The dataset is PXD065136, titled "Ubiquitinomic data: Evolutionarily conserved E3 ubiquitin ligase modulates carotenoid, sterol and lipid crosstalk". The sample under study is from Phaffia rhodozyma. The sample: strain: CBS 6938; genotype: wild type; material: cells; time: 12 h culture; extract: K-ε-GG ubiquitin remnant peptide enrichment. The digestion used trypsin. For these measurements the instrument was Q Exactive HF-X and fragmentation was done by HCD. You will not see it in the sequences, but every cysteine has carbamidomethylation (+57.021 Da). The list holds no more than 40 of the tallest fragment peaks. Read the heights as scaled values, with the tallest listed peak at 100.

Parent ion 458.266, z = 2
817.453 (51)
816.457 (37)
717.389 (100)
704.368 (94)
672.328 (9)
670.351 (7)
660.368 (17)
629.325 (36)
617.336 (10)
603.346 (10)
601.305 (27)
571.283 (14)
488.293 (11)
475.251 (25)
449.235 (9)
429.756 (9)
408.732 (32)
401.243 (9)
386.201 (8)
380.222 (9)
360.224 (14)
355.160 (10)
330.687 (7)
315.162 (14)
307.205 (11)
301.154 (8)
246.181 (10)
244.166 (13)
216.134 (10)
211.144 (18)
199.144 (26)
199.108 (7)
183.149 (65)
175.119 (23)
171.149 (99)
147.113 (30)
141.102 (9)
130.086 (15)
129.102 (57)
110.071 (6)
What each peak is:
* 147.113 = y1
* 246.181 = y2
* 360.224 = y3
* 475.251 = y4
* 717.389 = y5
* 816.457 = y6
* 408.732 = y6++
* 199.144 = b2
* 670.351 = b5
* 129.102 = y1-H2O
* 130.086 = y1-NH3
* 171.149 = a2
* 571.283 = internal-VK[GG]DN
ID: VVK[GG]DNVK
ID confidence: 0.99
Alternative assignments: none in contention
Molecular formula: C39H70N12O13
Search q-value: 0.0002
From protein: Sterol 24-C-methyltransferase (A0A0F7SW91)
Location: 2-8
Species: Phaffia rhodozyma
Order taken from the database: none